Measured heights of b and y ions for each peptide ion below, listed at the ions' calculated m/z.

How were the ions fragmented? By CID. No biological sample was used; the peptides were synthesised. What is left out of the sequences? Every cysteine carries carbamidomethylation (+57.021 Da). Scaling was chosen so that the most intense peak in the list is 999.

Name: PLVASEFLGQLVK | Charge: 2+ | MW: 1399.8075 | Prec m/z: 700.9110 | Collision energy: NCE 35
#M/Z,RelativeIntensity,Ion
211.144,150,b2
246.181,40,y2
310.213,230,b3
359.265,110,y3
381.250,210,b4
467.274,40,y8++
468.282,90,b5
487.324,150,y4
544.345,709,y5
546.308,10,y10++
595.843,40,y11++
597.324,180,b6
652.385,40,y12++
657.429,340,y6
744.393,180,b7
804.498,500,y7
857.477,290,b8
914.498,140,b9
933.540,340,y8
1020.572,809,y9
1042.557,220,b10
1091.609,999,y10
1155.641,170,b11
1190.678,809,y11
1254.709,380,b12
1303.762,50,y12

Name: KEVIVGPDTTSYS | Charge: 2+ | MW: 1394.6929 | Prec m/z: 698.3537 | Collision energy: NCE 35
#M/Z,RelativeIntensity,Ion
258.145,50,b2
269.113,60,y2
357.213,110,b3
457.193,20,y4
470.297,350,b4
558.241,20,y5
564.301,30,b11++
569.366,879,b5
626.387,100,b6
645.832,460,b12++
723.440,20,b7
770.320,90,y7
827.342,999,y8
838.467,40,b8
926.410,450,y9
939.515,60,b9
1039.494,150,y10
1040.562,160,b10
1127.594,150,b11
1138.563,20,y11

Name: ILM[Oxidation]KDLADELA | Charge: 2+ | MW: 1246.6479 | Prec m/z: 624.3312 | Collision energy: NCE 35
#M/Z,RelativeIntensity,Ion
203.139,40,y2
227.175,30,b2
332.182,20,y3
374.211,40,b3
401.231,10,b7++
447.209,40,y4
458.744,60,b8++
502.306,60,b4
511.247,20,y9++
518.246,50,y5
523.265,450,b9++
567.789,50,y10++
579.807,999,b10++
617.333,20,b5
730.417,120,b6
746.357,20,y7
801.454,150,b7
874.452,50,y8
916.481,70,b8
1021.487,80,y9
1045.523,310,b9

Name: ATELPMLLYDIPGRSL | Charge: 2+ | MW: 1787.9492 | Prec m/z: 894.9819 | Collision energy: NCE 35
#M/Z,RelativeIntensity,Ion
302.135,10,b3
375.235,10,y3
415.219,60,b4
432.257,30,y4
512.271,20,b5
529.309,999,y5
642.393,190,y6
643.312,80,b6
687.876,240,y12++
744.418,120,y13++
756.396,120,b7
757.420,220,y7
785.919,140,b14++
808.939,40,y14++
829.435,160,b15++
859.463,40,y15++
869.480,210,b8
920.484,350,y8
1032.543,110,b9
1033.568,250,y9
1146.652,70,y10
1147.570,180,b10
1260.654,609,b11
1277.692,20,y11
1357.707,30,b12
1374.745,370,y12
1414.729,10,b13
1487.829,20,y13

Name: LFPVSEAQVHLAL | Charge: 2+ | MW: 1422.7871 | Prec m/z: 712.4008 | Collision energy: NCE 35
#M/Z,RelativeIntensity,Ion
261.160,20,b2
453.282,30,y4
457.281,10,b4
552.350,20,y5
582.325,999,y11++
611.335,30,b11++
646.854,280,b12++
655.859,20,y12++
673.356,20,b6
680.409,60,y6
744.393,30,b7
751.446,30,y7
872.451,20,b8
880.489,20,y8
967.521,70,y9
971.520,30,b9
1108.579,10,b10
1163.642,110,y11

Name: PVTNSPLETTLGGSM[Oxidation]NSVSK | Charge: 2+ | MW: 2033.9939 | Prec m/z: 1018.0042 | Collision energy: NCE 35
#M/Z,RelativeIntensity,Ion
298.176,20,b3
333.213,30,y3
412.219,80,b4
420.245,50,y4
499.251,170,b5
534.288,60,y5
596.304,30,b6
663.814,20,y13++
681.324,70,y6
709.388,80,b7
768.356,210,y7
812.398,70,y16++
825.377,310,y8
838.430,170,b8
869.420,30,y17++
882.399,999,y9
919.944,260,y18++
939.478,120,b9
969.478,50,y19++
995.483,350,y10
1040.526,40,b10
1096.530,360,y11
1153.610,190,b11
1197.578,579,y12
1210.631,50,b12
1267.653,30,b13
1326.621,270,y13
1354.685,10,b14
1439.705,50,y14
1501.720,20,b15
1536.757,719,y15
1615.763,40,b16
1623.789,170,y16
1737.832,80,y17
1801.864,70,b18
1838.880,40,y18
1888.896,30,b19

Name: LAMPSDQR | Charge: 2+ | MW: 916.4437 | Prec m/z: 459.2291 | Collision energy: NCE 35
#M/Z,RelativeIntensity,Ion
185.128,120,b2
301.648,50,y5++
303.178,110,y2
316.169,170,b3
367.169,739,y6++
413.222,20,b4
505.237,20,y4
602.289,999,y5
615.281,90,b6
733.330,210,y6
804.367,20,y7

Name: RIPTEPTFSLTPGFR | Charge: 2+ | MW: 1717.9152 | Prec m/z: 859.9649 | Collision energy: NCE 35
#M/Z,RelativeIntensity,Ion
270.192,30,b2
398.222,10,b7++
468.293,40,b4
476.262,160,y4
513.274,10,y9++
561.801,10,y10++
577.309,40,y5
597.336,460,b5
622.338,20,b11++
670.864,20,b12++
676.846,10,y12++
690.393,40,y6
694.388,10,b6
699.375,20,b13++
725.372,50,y13++
772.909,10,b14++
777.425,60,y7
781.914,50,y14++
795.436,40,b7
924.494,50,y8
942.504,50,b8
1025.542,10,y9
1029.536,60,b9
1122.594,999,y10
1142.620,100,b10
1243.668,420,b11
1251.637,40,y11
1352.684,20,y12
1397.742,30,b13
1449.737,480,y13
1544.811,120,b14
1562.821,170,y14

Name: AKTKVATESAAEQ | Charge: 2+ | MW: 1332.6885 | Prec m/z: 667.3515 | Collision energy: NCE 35
#M/Z,RelativeIntensity,Ion
200.139,40,b2
276.119,100,y2
301.187,20,b3
347.156,80,y3
415.243,20,b8++
418.193,50,y4
429.282,110,b4
458.759,20,b9++
494.277,30,b10++
505.225,200,y5
528.350,170,b5
567.786,20,y11++
594.317,999,b12++
599.388,380,b6
631.833,40,y12++
634.268,100,y6
700.435,200,b7
735.316,240,y7
806.353,170,y8
829.478,490,b8
905.421,80,y9
916.510,180,b9
987.547,330,b10
1033.516,60,y10
1058.584,649,b11
1134.564,210,y11
1187.627,679,b12

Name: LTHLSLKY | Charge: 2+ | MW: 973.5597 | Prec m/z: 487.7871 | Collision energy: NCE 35
#M/Z,RelativeIntensity,Ion
182.081,400,y1
215.139,40,b2
310.176,70,y2
352.198,140,b3
380.721,999,y6++
397.250,410,b7++
423.260,30,y3
431.245,180,y7++
465.282,360,b4
510.292,230,y4
552.314,60,b5
623.376,160,y5
665.398,250,b6
760.435,180,y6
793.493,340,b7
861.483,30,y7

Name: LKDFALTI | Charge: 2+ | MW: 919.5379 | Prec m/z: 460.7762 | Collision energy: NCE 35
#M/Z,RelativeIntensity,Ion
132.102,52,y1
233.150,706,y2
242.186,344,b2
288.163,17,b5++
346.234,293,y3
357.213,34,b3
395.229,396,b7++
404.234,69,y7++
417.271,362,y4
504.282,190,b4
564.339,34,y5
575.319,258,b5
679.366,241,y6
688.403,999,b6
789.451,758,b7
807.461,103,y7